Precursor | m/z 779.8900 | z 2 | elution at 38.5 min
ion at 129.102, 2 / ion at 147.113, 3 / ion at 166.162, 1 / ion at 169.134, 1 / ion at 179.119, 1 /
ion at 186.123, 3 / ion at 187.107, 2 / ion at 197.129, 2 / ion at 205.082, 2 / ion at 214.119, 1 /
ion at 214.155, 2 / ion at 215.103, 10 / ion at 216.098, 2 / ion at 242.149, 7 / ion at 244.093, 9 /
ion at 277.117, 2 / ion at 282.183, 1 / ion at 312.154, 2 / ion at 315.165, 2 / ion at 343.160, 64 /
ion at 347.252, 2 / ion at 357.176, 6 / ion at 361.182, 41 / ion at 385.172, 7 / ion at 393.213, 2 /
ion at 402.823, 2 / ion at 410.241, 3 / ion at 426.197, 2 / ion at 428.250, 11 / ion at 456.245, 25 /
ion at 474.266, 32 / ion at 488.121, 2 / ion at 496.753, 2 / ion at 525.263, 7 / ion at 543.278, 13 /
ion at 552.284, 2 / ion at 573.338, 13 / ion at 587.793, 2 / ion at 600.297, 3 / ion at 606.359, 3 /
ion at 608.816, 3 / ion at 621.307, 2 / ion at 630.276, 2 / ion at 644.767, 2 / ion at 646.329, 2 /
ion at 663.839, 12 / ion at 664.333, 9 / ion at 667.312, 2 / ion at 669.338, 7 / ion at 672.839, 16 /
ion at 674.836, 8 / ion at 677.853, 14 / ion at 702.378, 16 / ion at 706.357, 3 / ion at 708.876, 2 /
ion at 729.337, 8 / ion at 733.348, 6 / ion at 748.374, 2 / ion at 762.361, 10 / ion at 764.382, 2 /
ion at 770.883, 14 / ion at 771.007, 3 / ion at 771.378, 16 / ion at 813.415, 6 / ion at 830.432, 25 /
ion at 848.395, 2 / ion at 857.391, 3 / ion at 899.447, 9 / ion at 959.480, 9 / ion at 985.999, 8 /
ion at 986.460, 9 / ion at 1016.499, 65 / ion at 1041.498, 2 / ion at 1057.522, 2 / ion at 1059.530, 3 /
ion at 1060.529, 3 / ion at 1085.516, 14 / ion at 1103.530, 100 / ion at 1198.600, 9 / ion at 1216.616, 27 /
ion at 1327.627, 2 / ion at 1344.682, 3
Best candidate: VDQLSGEQEVLRGE (99%)
PTMs: none; Calculated mass: 1557.7635 Da; Error: +1.3 ppm; Cleavages seen: 12 of 13; Species: Homo sapiens; Measured neutral mass: 1557.765 Da; Stretches of unproven order: V1-D2
Assignments: a2 187.107; y2 205.082; int(QL-CO) 214.155; b2 215.103; int(DQ-CO) 216.098; int(QL) 242.149; int(DQ) 244.093; a3 315.165; b3 343.160; int(DQL) 357.176; y3 361.182; a4 428.250; b4 456.245; y4 474.266; b5-H2O 525.263; b5 543.278; y5 573.338; b6 600.297; y11++ 608.816; y12-H2O++ 663.839; y12-NH3++ 664.333; b12-NH3++ 669.338; y12++ 672.839; b12++ 677.853; y6 702.378; b13++ 706.357; b7 729.337; prec-H2O++ 770.883; prec-NH3++ 771.378; y7-NH3 813.415; y7 830.432; b8 857.391; y8 959.480; y9 1016.499; a10 1057.522; b10 1085.516; y10 1103.530; b11 1198.600; y11 1216.616; y12 1344.682

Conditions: The sample was taken from Homo sapiens. How were the ions fragmented? By HCD.